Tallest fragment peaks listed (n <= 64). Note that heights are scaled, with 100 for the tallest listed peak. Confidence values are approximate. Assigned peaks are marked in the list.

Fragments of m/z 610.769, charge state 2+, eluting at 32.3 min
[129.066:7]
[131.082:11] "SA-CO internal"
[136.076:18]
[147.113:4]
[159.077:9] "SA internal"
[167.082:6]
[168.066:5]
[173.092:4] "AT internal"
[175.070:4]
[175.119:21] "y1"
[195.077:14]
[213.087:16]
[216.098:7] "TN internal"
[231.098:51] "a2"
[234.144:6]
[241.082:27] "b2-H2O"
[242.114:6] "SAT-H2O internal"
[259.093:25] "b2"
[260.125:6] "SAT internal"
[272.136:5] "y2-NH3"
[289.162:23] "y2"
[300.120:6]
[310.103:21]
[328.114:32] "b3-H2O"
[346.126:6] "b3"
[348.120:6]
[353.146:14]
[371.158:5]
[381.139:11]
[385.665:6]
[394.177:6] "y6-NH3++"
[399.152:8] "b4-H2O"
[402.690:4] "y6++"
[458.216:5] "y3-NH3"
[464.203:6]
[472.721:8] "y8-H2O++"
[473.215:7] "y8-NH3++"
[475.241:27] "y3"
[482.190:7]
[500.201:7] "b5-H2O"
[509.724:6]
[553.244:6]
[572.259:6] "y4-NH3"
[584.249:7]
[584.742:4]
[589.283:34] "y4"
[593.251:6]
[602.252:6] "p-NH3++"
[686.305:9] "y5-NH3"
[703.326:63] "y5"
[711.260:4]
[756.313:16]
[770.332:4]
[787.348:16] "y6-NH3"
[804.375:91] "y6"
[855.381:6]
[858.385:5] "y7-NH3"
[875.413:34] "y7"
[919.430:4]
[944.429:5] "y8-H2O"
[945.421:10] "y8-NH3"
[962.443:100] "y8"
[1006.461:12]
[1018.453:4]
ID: EESATNNWNR (99%)
Mods: none; Bonds covered: 8 of 9; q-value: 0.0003; Source protein: Vitellogenin domain-containing protein (RvY_01091-1, A0A1D1UL60); Residues: 2117-2126; Observed mass: 1219.523 Da; Order not shown by the fragments: none

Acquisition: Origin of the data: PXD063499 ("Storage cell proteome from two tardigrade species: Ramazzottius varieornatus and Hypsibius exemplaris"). Species in the dataset: Ramazzottius varieornatus and Hypsibius exemplaris. Conditions of this sample: material: storage cells; treatment: starved 48 h. Digestion was done with trypsin. The peptide ions were fragmented by HCD; the mass spectrometer was Orbitrap Exploris 480.